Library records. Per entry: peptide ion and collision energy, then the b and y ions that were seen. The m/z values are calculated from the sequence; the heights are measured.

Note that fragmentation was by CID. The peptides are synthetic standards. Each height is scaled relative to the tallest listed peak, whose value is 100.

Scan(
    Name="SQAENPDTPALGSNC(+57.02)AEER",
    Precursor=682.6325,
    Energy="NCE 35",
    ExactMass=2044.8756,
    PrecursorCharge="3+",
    MZ=np.array([216.098,287.135,304.162,332.640,389.661,416.178,433.204,461.688,504.241,518.230,530.221,553.748,602.275,627.273,652.799,664.272,710.312,742.300,758.838,778.315,815.860,843.348,865.347,880.381,915.900,922.368,940.401,979.929,1011.438,1035.452,1106.490,1124.522,1181.543,1203.542]),
    rel=np.array([12,12,20,4,10,29,35,24,39,39,73,27,88,14,41,100,2,12,82,33,31,53,35,12,24,71,20,4,45,12,6,10,8,6]),
    annotation=["b2","b3","y2","y5++","y6++","b4","y3","y8++","y4","y9++","b5","y10++","y11++","b6","y12++","y5","y13++","b7","y14++","y6","y15++","b8","y7","y16++","y17++","y8","b9","y18++","b10","y9","y10","b11","b12","y11"]
)

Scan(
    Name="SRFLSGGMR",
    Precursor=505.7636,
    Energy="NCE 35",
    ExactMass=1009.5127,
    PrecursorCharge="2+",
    MZ=np.array([175.119,210.605,244.140,252.650,254.121,306.159,310.663,353.188,363.181,384.197,391.209,418.708,420.202,462.248,507.234,591.325,620.318,648.346,705.368,767.387,836.408]),
    rel=np.array([24,2,21,4,2,3,2,2,7,5,14,4,22,11,3,12,35,6,28,100,49]),
    annotation=["y1","y4++","b2","b4++","y5++","y2","y6++","b7++","y3","y7++","b3","b8++","y4","y8++","y5","b5","y6","b6","b7","y7","b8"]
)

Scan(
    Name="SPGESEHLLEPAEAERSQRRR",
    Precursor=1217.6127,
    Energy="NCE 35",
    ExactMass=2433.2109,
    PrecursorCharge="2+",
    MZ=np.array([702.412,837.374,855.972,858.513,924.501,950.458,989.022,1032.538,1052.506,1058.593,1079.500,1097.060,1125.570,1130.557,1174.097,1187.635,1355.725,1376.633,1576.713,1732.814]),
    rel=np.array([3,5,1,5,20,3,2,19,7,7,19,3,60,100,2,57,13,6,7,5]),
    annotation=["y5","b8","y14++","y6","y15++","b9","y16++","y17++","b19++","y8","b10","y18++","y19++","b20++","y20++","y9","y11","b13","b15","b16"]
)

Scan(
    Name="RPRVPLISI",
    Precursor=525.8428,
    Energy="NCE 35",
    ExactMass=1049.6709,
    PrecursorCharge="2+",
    MZ=np.array([219.134,254.161,255.169,303.695,332.218,360.237,410.262,416.779,445.302,447.792,460.295,509.331,542.355,606.383,641.423,719.468,797.524,832.552,894.577,919.584]),
    rel=np.array([31,22,3,3,4,37,12,84,15,7,100,25,16,3,6,7,21,13,42,7]),
    annotation=["y2","b2","b4++","b5++","y3","b6++","b3","b7++","y4","y8++","b8++","b4","y5","b5","y6","b6","y7","b7","y8","b8"]
)

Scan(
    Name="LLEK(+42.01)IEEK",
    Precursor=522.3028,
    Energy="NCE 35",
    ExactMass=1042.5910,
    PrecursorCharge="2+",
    MZ=np.array([227.175,276.155,356.218,405.198,409.219,465.761,526.324,639.408,688.388,768.450,817.430,897.493,930.514]),
    rel=np.array([22,11,4,10,10,12,2,8,21,10,100,8,7]),
    annotation=["b2","y2","b3","y3","y6++","y7++","b4","b5","y5","b6","y6","b7","y7"]
)

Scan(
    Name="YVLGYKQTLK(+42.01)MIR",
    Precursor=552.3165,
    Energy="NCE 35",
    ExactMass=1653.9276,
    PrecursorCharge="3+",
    MZ=np.array([263.139,288.203,351.720,376.223,419.243,433.245,477.258,530.321,533.800,589.349,596.308,611.852,618.853,640.363,684.373,696.905,740.915,746.439]),
    rel=np.array([14,1,1,4,3,1,1,3,5,8,2,3,3,23,1,100,1,2]),
    annotation=["b2","y2","y5++","b3","y3","b4","b8++","y8++","b9++","y4","b5","y9++","b10++","y10++","b11++","y11++","b12++","y12++"]
)

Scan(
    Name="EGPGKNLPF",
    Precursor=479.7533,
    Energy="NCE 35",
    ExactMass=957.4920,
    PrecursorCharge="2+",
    MZ=np.array([263.139,376.223,386.721,397.214,415.232,490.266,618.361,675.382,696.367,772.435]),
    rel=np.array([100,3,49,7,2,1,5,2,23,2]),
    annotation=["y2","y3","y7++","b8++","y8++","y4","y5","y6","b7","y7"]
)

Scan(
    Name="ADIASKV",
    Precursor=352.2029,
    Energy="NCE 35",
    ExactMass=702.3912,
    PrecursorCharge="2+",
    MZ=np.array([118.086,187.071,246.181,259.171,293.663,300.155,333.213,371.193,404.250,458.225,517.334,586.320,632.361]),
    rel=np.array([11,46,4,43,9,45,36,16,100,8,93,30,5]),
    annotation=["y1","b2","y2","y5++","b6++","b3","y3","b4","y4","b5","y5","b6","y6"]
)

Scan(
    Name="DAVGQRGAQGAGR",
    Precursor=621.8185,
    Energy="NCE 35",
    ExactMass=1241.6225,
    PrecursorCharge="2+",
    MZ=np.array([286.140,314.164,386.712,442.223,471.220,479.252,528.786,564.305,755.379,940.460,1068.518]),
    rel=np.array([1,1,2,2,3,2,6,100,6,7,3]),
    annotation=["b3","b6++","y8++","b9++","b5","y10++","y11++","y12++","b8","b10","b12"]
)

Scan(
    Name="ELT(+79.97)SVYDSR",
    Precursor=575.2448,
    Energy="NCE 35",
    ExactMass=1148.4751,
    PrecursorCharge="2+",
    MZ=np.array([175.119,243.134,262.151,377.178,424.148,454.181,511.180,540.241,610.248,639.310,726.342,773.312,888.339,907.356]),
    rel=np.array([2,3,24,58,3,1,3,100,3,16,10,2,5,7]),
    annotation=["y1","b2","y2","y3","b3","y7++","b4","y4","b5","y5","y6","b6","b7","y7"]
)

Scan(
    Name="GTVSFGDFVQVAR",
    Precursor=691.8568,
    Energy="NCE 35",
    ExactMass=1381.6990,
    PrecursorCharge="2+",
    MZ=np.array([246.156,258.145,345.177,446.238,473.283,492.245,519.772,549.267,563.288,572.352,612.822,663.346,664.294,719.420,811.362,834.447,891.468,910.430,1038.537,1125.569,1137.557,1208.595]),
    rel=np.array([17,2,31,3,52,15,4,5,12,28,22,97,83,19,9,21,100,22,48,34,15,12]),
    annotation=["y2","b3","b4","y8++","y4","b5","y9++","b6","y10++","y5","y11++","y12++","b7","y6","b8","y7","y8","b9","y9","y10","b11","b12"]
)